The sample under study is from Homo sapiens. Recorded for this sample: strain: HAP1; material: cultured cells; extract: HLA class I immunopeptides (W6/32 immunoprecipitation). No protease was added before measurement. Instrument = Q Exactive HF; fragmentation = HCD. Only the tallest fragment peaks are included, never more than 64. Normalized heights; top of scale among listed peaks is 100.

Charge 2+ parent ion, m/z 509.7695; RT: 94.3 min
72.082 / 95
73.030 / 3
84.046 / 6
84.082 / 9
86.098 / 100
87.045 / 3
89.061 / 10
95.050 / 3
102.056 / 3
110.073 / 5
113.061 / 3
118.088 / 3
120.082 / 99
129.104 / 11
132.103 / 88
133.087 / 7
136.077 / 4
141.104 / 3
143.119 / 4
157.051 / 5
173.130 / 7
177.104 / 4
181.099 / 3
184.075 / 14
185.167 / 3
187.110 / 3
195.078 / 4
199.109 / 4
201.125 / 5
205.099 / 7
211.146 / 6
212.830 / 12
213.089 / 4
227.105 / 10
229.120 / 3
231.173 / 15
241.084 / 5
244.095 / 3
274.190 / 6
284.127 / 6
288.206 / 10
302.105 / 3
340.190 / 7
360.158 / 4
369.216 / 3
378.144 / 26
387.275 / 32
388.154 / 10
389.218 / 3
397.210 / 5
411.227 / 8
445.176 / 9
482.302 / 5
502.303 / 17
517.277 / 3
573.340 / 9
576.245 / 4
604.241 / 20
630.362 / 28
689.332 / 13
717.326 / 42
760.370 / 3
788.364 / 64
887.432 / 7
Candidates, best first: {"[Gln->pyro-Glu]-QEHPELAVL": 0.99}
Modified residues: cyclisation to pyroglutamate on the N-terminus; Precursor error: +11.1 ppm; Explained intensity: 57%; Source protein: Bifunctional arginine demethylase and lysyl-hydroxylase JMJD6 (JMJD6, Q6NYC1); Position in protein: 318-326; Protein's organism: Homo sapiens; Precursor neutral mass: 1017.524 Da; Order not fixed by the main ion series: Q1-E2, P4-E5
Peaks accounted for: y(1) +L 132.10 | y(2) +V 231.17 | b(2) +[Gln->pyro-Glu]-QE 241.08 | b(3) +H 378.14 | b(5) +PE 604.24 | b(6) +L 717.33 | b(7) +A 788.36 | b(8) +V 887.43 | a(1) 84.05 | a(2) 213.09 | a(5) 576.25 | a(6) 689.33 | a(7) 760.37 | internal PE-CO 199.11 | internal PE 227.11 | internal PEL 340.19 | internal PELA 411.23 | immonium V 72.08 | immonium L/I 86.10 | immonium E 102.06 | immonium H 110.07